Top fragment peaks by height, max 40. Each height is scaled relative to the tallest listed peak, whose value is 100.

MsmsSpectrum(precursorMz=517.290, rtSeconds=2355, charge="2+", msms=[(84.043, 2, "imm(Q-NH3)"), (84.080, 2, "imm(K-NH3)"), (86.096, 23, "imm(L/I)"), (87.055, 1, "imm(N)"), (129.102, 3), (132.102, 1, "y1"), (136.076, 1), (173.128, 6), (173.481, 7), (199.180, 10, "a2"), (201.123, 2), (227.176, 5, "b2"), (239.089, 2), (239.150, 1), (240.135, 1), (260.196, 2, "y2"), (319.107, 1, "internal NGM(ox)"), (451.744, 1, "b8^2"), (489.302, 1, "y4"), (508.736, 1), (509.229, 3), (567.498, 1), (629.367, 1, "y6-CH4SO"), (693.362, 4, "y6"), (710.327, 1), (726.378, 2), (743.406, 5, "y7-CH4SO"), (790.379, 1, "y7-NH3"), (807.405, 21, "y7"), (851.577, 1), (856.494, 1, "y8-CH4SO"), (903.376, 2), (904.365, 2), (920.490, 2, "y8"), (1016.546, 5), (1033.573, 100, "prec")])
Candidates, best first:
- LLNGM(ox)TQKL: 99%
Elemental formula: C44H80N12O14S
Intensity explained: 81%
Cleavages seen: 6 of 8
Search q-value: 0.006
Protein: Nucleoporin NDC1 (NDC1, Q9BTX1)
Species: Homo sapiens
Residues whose order the peaks leave open: G4-M5, T6-Q7

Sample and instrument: Biological source: Homo sapiens. Sample details: run type: fraction series; strain: SK-N-MC expressing HLA-A*02:01; material: cells; health: Ewing sarcoma; treatment: untreated; extract: HLA class I peptides (bb7.2 immunoprecipitation); fraction: 10. The samples were not digested with a protease. Data were collected on Orbitrap Fusion.